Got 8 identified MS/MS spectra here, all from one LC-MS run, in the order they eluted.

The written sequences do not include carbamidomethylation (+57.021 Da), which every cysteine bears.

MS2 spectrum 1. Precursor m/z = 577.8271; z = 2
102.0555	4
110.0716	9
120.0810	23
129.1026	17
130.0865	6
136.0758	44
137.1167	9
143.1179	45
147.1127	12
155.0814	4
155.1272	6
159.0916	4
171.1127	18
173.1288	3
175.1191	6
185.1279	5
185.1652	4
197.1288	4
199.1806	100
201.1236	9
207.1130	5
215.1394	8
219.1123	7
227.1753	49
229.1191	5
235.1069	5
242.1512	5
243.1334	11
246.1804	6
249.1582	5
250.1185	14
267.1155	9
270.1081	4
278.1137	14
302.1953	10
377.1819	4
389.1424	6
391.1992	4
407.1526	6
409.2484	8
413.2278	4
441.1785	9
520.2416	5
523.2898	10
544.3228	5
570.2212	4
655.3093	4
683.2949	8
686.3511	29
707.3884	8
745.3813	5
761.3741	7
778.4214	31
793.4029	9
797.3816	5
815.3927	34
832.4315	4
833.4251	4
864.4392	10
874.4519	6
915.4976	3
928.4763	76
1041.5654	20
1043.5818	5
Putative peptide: ILLEYNYVK (prob. 0.99)
Peak identities:
102.06  imm(E)
129.10  y1-H2O
130.09  y1-NH3
136.08  imm(Y)
147.11  y1
199.18  a2
215.14  internal LE-CO
227.18  b2
243.13  internal LE
246.18  y2
250.12  internal YN-CO
278.11  internal YN
377.18  internal NYV
389.14  internal EYN-H2O
407.15  internal EYN
409.25  y3
441.18  internal YNY
520.24  internal LEYN
523.29  y4
570.22  internal EYNY
686.35  y5
797.38  y6-H2O
815.39  y6
928.48  y7
1041.57  y8

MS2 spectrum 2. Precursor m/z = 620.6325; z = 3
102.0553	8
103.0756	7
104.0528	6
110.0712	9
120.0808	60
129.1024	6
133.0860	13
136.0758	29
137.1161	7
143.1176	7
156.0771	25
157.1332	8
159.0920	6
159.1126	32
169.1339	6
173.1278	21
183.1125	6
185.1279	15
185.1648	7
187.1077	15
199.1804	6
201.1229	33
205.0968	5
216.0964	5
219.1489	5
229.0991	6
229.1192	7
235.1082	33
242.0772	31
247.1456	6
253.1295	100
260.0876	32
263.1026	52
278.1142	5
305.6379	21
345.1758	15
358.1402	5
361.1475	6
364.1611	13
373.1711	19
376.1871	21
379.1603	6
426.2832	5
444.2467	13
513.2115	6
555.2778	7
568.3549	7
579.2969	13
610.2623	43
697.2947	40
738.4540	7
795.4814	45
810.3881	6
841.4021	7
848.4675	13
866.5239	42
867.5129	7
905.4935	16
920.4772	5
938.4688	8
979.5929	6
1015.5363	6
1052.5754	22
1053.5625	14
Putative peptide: GSDLVTVYNTLSPMEPH (prob. 0.99)
Peak identities:
102.06  imm(E)
104.05  imm(M)
110.07  imm(H)
136.08  imm(Y)
156.08  y1
242.08  b3-H2O
253.13  y2
260.09  b3
305.64  y5++
345.18  a4
358.14  internal PME
361.15  internal YNT-H2O
364.16  y3-H2O
373.17  b4
379.16  internal YNT
513.21  y4
555.28  b6-H2O
610.26  y5
697.29  y6
810.39  y7

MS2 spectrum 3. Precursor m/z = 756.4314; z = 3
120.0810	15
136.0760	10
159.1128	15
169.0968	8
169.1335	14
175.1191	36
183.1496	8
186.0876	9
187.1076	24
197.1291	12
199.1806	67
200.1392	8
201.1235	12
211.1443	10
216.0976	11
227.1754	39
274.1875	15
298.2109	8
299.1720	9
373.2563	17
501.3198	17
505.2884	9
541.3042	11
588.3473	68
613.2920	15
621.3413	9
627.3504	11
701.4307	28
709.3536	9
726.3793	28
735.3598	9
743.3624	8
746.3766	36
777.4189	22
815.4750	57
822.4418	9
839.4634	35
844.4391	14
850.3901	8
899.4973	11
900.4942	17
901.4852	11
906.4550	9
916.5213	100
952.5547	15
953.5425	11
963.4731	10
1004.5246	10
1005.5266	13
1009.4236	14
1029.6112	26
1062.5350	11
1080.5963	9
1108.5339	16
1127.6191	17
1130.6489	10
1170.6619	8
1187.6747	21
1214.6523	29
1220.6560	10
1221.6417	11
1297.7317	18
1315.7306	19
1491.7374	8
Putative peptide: LIADQGQLLGAGTLTNLSQVVR (prob. 0.99)
Peak identities:
175.12  y1
186.09  internal QG
199.18  a2
201.12  internal LS
216.10  internal TN
227.18  b2
274.19  y2
298.21  b3
299.17  internal GQL
373.26  y3
501.32  y4
541.30  b5
588.35  y5
621.34  y12-NH3++
701.43  y6
709.35  b7-NH3
726.38  b7
815.48  y7
822.44  b8-NH3
839.46  b8
899.50  y8-NH3
916.52  y8
952.55  b9
1029.61  y9
1080.60  b11
1130.65  y10
1187.67  y11
1220.66  b13-H2O
1221.64  b13-NH3
1297.73  y13-H2O
1315.73  y13

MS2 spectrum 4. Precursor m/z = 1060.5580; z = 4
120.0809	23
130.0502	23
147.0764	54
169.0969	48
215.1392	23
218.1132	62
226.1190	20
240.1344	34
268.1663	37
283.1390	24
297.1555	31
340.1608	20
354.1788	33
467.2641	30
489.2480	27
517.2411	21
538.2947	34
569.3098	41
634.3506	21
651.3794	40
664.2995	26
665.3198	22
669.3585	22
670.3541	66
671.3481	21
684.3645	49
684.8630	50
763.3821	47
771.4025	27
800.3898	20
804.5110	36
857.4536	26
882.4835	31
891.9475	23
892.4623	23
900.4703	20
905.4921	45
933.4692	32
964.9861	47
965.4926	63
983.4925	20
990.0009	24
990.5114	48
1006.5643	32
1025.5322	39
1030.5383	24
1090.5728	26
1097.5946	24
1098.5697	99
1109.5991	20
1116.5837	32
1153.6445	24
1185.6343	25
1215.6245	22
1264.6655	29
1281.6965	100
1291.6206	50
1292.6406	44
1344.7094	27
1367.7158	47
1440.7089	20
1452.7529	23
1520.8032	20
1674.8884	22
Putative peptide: ALPANAILNQFQPAAGGYFVPAVPQAQGRPPYYTPNQLAQ (prob. 0.90)
Peak identities:
120.08  imm(F)
130.05  y1-NH3
147.08  y1
218.11  y2
240.13  internal PAA
268.17  internal VPA
283.14  internal PAN
297.16  internal QPA
340.16  internal PNQ
354.18  internal PANA
467.26  b5
517.24  internal PAAGGY
538.29  b6
634.35  b7-NH3
651.38  b7
670.35  y6
771.40  y7
964.99  y17++
965.49  y17++ isotope
1006.56  b10
1098.57  y20++
1153.64  b11
1264.67  b12-NH3
1281.70  b12
1291.62  y11
1520.80  b15

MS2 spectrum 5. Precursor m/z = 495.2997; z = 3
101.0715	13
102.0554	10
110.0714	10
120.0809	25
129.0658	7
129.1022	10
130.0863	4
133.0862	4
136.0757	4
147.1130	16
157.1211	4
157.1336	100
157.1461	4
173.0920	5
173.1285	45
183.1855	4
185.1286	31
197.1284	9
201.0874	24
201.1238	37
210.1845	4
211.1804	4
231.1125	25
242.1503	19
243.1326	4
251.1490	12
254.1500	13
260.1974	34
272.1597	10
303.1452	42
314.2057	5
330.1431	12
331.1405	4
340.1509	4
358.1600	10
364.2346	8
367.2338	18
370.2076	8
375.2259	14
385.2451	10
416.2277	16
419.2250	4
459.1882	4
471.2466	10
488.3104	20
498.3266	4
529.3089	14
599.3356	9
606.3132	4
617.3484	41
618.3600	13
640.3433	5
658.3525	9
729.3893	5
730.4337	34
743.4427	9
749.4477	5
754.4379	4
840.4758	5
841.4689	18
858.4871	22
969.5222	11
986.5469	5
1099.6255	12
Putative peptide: AISILQQIELDLK (prob. 0.99)
Peak identities:
101.07  imm(Q)
102.06  imm(E)
129.10  y1-H2O
130.09  y1-NH3
147.11  y1
157.13  a2
173.13  internal IS-CO
185.13  b2
201.12  internal IS
242.15  internal LQ
243.13  internal IE
254.15  b3-H2O
260.20  y2
272.16  b3
314.21  internal ISI
340.15  internal ELD-H2O
358.16  internal ELD
367.23  b4-H2O
370.21  internal LQQ
375.23  y3
385.25  b4
471.25  internal IELD
488.31  y4
498.33  b5
599.34  y5-H2O
617.35  y5
730.43  y6
754.44  b7
840.48  y7-H2O
841.47  y7-NH3
858.49  y7
969.52  y8-NH3
986.55  y8
1099.63  y9

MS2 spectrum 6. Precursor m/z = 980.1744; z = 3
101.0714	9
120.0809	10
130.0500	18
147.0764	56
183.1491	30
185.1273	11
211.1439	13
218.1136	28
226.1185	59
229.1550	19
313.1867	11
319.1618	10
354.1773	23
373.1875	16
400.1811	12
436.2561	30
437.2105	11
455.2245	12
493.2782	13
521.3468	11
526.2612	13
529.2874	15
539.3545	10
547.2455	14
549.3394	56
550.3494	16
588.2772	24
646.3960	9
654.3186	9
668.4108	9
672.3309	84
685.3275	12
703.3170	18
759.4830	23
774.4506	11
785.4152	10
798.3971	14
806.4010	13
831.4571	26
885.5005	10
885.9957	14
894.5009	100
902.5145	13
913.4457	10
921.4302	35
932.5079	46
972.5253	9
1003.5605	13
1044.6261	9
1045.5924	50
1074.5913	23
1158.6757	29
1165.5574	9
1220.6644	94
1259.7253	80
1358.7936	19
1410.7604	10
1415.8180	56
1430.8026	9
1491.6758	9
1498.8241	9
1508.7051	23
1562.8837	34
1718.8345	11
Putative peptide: LSSSFGNLDPFGTGQPLPPLQIPQQTAQ (prob. 0.90)
Peak identities:
101.07  imm(Q)
120.08  imm(F)
130.05  y1-NH3
147.08  y1
218.11  y2
319.16  y3
354.18  internal PQQ
400.18  internal GNLD
436.26  internal QPLP
455.22  internal PQQT
526.26  internal PQQTA
549.34  internal PPLQI
588.28  internal PFGTGQ
646.40  internal PLPPLQ
654.32  y6-H2O
672.33  y6
785.42  y7
806.40  b8
921.43  b9
1165.56  b11
1220.66  y11
1430.80  y13
1491.68  b15-NH3
1508.71  b15
1718.83  b17

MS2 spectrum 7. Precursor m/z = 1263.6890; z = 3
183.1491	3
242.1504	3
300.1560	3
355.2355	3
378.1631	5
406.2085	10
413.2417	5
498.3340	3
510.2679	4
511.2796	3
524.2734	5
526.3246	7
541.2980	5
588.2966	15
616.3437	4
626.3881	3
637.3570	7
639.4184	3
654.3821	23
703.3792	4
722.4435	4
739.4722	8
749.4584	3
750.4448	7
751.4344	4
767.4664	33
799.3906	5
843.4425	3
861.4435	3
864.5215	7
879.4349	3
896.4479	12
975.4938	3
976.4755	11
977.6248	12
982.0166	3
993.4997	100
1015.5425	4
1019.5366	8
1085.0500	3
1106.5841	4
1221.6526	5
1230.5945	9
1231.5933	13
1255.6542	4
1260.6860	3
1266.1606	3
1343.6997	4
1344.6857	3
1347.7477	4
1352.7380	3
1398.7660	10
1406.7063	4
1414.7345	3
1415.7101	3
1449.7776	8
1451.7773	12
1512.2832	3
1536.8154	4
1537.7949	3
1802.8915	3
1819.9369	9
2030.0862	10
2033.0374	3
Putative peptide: LQLGELIPIPADSPPPPALSSNPHQLLPPPNPISSAN (prob. 0.90)
Peak identities:
242.15  b2
300.16  internal LGE
355.24  b3
378.16  y4
406.21  internal PPPN
413.24  internal LGEL
524.27  b5-NH3
541.30  b5
588.30  y6
616.34  internal PPPNPI
626.39  a6
637.36  b6-NH3
654.38  b6
739.47  a7
749.46  b7-H2O
750.44  b7-NH3
767.47  b7
799.39  y8
864.52  b8
896.45  y9
975.49  y10-H2O
976.48  y10-NH3
993.50  y10
1106.58  y11
1221.65  b24++
1347.75  b13
1398.77  b27++
1406.71  y28++

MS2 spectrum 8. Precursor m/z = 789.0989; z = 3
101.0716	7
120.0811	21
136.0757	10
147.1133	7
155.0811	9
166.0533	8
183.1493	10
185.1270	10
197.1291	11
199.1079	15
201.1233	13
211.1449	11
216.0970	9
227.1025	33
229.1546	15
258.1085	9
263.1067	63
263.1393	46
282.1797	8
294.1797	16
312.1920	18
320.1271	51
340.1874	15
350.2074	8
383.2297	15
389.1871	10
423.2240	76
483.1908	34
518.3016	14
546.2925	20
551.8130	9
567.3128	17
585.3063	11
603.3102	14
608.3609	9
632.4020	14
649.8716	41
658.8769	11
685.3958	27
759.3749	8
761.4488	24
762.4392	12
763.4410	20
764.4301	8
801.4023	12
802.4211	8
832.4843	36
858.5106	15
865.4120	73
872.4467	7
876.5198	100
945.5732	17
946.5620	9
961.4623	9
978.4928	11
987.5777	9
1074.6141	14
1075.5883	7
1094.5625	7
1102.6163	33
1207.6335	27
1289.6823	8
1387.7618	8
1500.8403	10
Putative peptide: TPLPSAPVLPELTAIPLTAYGPM(ox) (prob. 0.99)
Peak identities:
136.08  imm(Y)
155.08  internal GP
166.05  y1
183.15  internal PL-CO
185.13  internal AI
197.13  internal PV
199.11  b2
211.14  internal PL
227.10  internal PE
263.11  y2
282.18  internal AIP
294.18  b3-H2O
312.19  b3
320.13  y3
340.19  internal LPE
383.23  internal TAIP
483.19  y4
546.29  internal PLTAY
567.31  b6
603.31  internal PLTAYG
763.44  b8
858.51  b9-H2O
865.41  y8
876.52  b9
978.49  y9
1074.61  a11
1102.62  b11

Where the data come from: The sample comes from Homo sapiens. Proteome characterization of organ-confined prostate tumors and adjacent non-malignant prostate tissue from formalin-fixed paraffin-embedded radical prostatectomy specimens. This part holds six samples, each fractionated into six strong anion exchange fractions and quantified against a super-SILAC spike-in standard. Recorded for this sample: material: prostate tissue, FFPE radical prostatectomy; extract: whole cell protein extract, FASP digest; method: super-SILAC spike-in, SAX fractionation, Q Exactive. Fragmentation method: HCD.